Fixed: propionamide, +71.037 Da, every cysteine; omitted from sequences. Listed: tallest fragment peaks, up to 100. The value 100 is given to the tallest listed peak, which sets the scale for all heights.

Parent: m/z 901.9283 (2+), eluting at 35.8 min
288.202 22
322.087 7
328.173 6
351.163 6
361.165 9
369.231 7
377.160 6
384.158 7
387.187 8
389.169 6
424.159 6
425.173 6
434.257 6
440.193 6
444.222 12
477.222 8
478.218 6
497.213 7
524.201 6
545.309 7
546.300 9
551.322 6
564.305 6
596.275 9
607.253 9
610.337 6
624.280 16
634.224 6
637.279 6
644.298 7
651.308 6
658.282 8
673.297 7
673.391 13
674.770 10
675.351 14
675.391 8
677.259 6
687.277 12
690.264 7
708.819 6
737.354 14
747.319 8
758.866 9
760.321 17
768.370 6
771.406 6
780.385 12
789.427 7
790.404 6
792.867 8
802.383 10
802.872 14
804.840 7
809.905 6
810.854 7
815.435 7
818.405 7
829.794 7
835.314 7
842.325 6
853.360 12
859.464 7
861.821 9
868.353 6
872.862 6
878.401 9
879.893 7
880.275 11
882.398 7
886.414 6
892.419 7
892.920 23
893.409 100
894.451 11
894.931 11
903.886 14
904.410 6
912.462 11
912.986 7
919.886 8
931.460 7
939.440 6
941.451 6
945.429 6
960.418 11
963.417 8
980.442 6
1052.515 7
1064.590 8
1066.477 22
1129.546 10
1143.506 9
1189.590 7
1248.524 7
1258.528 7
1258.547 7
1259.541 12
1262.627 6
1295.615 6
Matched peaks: 288.202 is y2, 545.309 is y4, 1066.477 is y9, 758.866 is y13 2+, 802.383 is y14 2+, 624.280 is b6, 737.354 is b7, 980.442 is b10, 1143.506 is b11, 1258.528 is b12, 477.222 is b5-H2O, 607.253 is b6-NH3, 963.417 is b10-NH3, 596.275 is a6, 892.920 is precursor-H2O 2+, 893.409 is precursor-NH3 2+
ID: QASHAQ[Deamidated]LGDAYDQEIR
Estimated confidence: uncertain

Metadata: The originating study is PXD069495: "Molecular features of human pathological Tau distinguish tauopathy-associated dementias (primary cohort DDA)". Sample species: Homo sapiens. Recorded for this sample: material: cerebral cortex; clinical group: Alzheimer disease; extract: sarkosyl-insoluble fraction. For digestion, trypsin was used. Mass spectrometer: timsTOF Pro.